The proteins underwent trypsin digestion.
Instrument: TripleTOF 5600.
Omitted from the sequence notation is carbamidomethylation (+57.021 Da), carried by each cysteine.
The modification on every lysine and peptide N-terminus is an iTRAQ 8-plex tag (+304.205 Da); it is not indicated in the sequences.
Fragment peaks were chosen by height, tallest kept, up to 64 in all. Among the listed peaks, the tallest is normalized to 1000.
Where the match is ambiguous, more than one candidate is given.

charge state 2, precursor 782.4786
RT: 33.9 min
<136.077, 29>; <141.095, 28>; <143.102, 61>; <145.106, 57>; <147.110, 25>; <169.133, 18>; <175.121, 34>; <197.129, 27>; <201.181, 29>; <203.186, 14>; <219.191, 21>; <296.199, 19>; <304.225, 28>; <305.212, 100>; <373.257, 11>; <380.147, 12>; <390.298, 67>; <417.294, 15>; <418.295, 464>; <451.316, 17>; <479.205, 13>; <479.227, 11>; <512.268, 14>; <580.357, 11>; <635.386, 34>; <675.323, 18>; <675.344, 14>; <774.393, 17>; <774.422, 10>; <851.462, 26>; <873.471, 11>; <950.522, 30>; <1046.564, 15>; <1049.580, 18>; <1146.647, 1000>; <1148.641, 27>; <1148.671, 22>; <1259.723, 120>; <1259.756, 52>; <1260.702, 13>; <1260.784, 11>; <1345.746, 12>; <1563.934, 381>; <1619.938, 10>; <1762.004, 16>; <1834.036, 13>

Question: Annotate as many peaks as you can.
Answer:
Imm-Y	136.08
int(PV-CO)	169.13
y1	175.12
int(PV)	197.13
cleaved tag	305.21
y3	373.26
int(SEY)	380.15
a1	390.30
b1	418.30
int(PVVSE)	512.27
y5	635.39
y7	851.46
y8	950.52
y9	1049.58
y10	1146.65
parent	1563.93

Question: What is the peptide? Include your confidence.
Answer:
1) IPVVSEYVVVR [0.99]